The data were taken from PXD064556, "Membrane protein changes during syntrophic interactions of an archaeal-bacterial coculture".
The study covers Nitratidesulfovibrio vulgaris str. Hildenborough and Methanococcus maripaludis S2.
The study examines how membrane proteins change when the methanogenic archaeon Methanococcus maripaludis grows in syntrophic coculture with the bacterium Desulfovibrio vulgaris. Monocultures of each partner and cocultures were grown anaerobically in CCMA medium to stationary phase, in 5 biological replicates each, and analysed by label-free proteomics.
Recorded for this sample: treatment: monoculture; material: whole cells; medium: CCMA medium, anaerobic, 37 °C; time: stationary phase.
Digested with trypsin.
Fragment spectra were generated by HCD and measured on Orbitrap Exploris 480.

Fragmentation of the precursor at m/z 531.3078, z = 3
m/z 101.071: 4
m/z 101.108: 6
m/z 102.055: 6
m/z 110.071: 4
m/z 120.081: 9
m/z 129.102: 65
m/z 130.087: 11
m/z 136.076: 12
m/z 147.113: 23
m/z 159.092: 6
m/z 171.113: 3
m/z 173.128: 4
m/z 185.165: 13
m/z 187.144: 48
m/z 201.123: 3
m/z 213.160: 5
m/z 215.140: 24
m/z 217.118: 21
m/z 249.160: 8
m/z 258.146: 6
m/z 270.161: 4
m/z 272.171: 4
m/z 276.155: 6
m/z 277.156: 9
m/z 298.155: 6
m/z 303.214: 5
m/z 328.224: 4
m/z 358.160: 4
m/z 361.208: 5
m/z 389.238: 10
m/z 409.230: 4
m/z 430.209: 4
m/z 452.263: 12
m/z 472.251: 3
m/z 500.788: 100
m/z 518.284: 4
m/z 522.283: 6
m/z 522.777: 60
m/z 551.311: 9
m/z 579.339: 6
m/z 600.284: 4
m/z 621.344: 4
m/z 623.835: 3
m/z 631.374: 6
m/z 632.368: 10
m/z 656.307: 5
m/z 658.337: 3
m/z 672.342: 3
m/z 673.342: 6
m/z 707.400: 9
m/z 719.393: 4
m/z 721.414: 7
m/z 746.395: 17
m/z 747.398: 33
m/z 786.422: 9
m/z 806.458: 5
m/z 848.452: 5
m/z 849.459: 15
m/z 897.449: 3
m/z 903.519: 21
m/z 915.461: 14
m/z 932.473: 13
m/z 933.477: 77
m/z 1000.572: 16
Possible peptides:
#1 TIIYTPPVQGIHPR [99%]
PTMs: none | Molecular formula: C74H118N20O19 | Mass error: +8.4 ppm | Matched intensity: 34% | Backbone bonds with an ion: 10 of 13 | Protein match: Probable bifunctional tRNA threonylcarbamoyladenosine biosynthesis protein (MMP0415, Q6M056) | Protein positions: 36-49 | Organism: Methanococcus maripaludis | Precursor neutral mass: 1590.902 Da | Residues whose order the peaks leave open: T1-I2, G10-I11, P13-R14
Fragment matches: 101.07: immonium Q | 110.07: immonium H | 136.08: immonium Y | 187.14: a2 | 215.14: b2 | 272.17: y2 | 328.22: b3 | 409.23: y3 | 452.26: y8 2+ | 500.79: y9 2+ | 551.31: y10 2+ | 579.34: y5 | 623.84: y11-H2O 2+ | 707.40: y6 | 806.46: y7 | 903.52: y8 | 1000.57: y9
Likely interfering peptide: KWDLELEK, 2+, precursor 530.79. Ions: 147.11: y1 | 276.16: y2 | 389.24: y3 | 430.21: b3 | 518.28: y4 | 746.40: y6 | 932.47: y7